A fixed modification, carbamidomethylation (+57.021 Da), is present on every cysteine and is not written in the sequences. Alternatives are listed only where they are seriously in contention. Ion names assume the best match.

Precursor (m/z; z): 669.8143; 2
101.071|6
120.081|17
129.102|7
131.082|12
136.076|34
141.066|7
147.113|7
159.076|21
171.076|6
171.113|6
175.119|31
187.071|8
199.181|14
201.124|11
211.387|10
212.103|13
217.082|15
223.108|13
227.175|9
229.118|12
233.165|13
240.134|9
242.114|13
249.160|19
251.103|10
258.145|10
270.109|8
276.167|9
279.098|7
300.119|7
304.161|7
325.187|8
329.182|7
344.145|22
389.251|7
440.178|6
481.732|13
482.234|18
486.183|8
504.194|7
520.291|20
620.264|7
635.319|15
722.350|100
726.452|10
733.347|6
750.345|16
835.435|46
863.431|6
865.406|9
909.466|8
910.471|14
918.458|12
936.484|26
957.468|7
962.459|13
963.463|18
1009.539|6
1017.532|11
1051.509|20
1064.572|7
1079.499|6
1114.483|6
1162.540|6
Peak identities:
175.119 y1 +R
276.167 y2 +T
389.251 y3 +L
520.291 y4 +M
635.319 y5 +D
722.350 y6 +S
835.435 y7 +I
936.484 y8 +T
1051.509 y9 +D
159.076 b2 +AS
504.194 b5 +T(fo)DT
1162.540 y10-H2O
141.066 b2-H2O
270.109 b3-H2O
486.183 b5-H2O
131.082 a2
201.124 int IS
217.082 int ST(fo)
Peptide matches: {"AST(fo)DTISDMLTR": "75%", "(fo)-ASTDTISDMLTR": "5%", "AS(fo)TDTISDMLTR": "5%"}
Species: Synechocystis sp.; Neutral mass: 1337.614 Da

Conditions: The sample analysed here came from Synechocystis sp. PCC 6803 substr. GT-I. The protease used was trypsin. The measurements used Q Exactive HF as the mass spectrometer and HCD for fragmentation.